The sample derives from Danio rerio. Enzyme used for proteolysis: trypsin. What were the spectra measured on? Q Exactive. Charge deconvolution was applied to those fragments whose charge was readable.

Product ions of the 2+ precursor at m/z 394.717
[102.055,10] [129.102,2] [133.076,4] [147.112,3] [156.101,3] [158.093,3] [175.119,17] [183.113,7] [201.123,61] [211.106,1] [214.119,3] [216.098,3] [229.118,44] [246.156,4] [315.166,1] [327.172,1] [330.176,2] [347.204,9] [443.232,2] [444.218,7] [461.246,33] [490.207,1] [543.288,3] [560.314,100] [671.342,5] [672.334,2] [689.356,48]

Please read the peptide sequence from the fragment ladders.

The neutral mass is 787.419 Da for the 2+ precursor at m/z 394.717.

The y ions, taken from the C-terminus, build up from water plus a proton (19.018):
y1 175.119: +156.101 = R
y2 246.156: +71.037 = A
y3 347.204: +101.048 = T
y4 461.246: +114.042 = N
y5 560.314: +99.068 = V
y6 689.356: +129.042 = E
MH+ minus the last y ion: 99.07 = V

Calculated mass 787.419 Da; matched peptide VEVNTAR.

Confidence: secure
Labelled peaks: {"102.055": "imm(E)", "158.093": "y(1)-NH3", "175.119": "y(1)", "201.123": "a(2)", "211.106": "b(2)-H2O", "214.119": "internal VN", "216.098": "internal NT", "229.118": "b(2)", "246.156": "y(2)", "315.166": "internal VNT", "330.176": "y(3)-NH3", "347.204": "y(3)", "443.232": "y(4)-H2O", "444.218": "y(4)-NH3", "461.246": "y(4)", "560.314": "y(5)", "671.342": "y(6)-H2O", "672.334": "y(6)-NH3", "689.356": "y(6)"}